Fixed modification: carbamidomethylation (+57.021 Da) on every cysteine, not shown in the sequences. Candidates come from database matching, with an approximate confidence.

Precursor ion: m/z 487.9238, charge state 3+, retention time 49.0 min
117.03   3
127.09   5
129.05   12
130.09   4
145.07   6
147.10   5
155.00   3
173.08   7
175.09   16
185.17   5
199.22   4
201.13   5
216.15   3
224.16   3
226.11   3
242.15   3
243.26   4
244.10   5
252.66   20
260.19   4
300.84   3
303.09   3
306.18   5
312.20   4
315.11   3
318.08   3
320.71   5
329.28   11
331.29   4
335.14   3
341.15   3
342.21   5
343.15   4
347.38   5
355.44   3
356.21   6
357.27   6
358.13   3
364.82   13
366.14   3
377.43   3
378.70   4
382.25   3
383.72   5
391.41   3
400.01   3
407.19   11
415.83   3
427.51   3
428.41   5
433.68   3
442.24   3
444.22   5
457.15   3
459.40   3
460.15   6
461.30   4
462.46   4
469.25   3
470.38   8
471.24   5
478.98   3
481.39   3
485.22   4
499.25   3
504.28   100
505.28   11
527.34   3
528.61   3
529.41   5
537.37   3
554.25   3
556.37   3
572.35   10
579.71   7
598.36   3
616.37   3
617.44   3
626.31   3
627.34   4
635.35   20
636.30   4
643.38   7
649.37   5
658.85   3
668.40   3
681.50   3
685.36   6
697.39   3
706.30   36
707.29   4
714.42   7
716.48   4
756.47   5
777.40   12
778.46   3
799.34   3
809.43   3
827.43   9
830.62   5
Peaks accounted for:
ion	m/z
y1+	175.09
b2+	201.13
y4++	252.66
y2+	306.18
b3+	329.28
y3+	407.19
b4+	444.22
y4+	504.28
y4+ 13C	505.28
b5+	572.35
y5+	635.35
y5+ 13C	636.30
b6+	685.36
y6+	706.30
y6+ 13C	707.29
b7+	756.47
y7+	777.40
y7+ 13C	778.46
b8+	827.43
Potential peptides: {"LSKDQLAAMPTMR": "99%"}
Chemical formula: C61H108N18O19S2
Calculated monoisotopic mass: 1460.7480 Da
Mass error: +1.1 ppm
Matched intensity: 47%
Bond coverage: 11 of 12
Measured neutral mass: 1460.750 Da

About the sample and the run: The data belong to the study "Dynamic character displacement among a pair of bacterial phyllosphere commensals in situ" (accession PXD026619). Species in the dataset: Rhizobium sp. Leaf68 and Sphingomonas sp. Leaf257. For digestion, trypsin was used. Fragmentation was carried out by HCD, with Orbitrap Fusion as the instrument. MS2 resolution: low (0.5 m/z tolerance).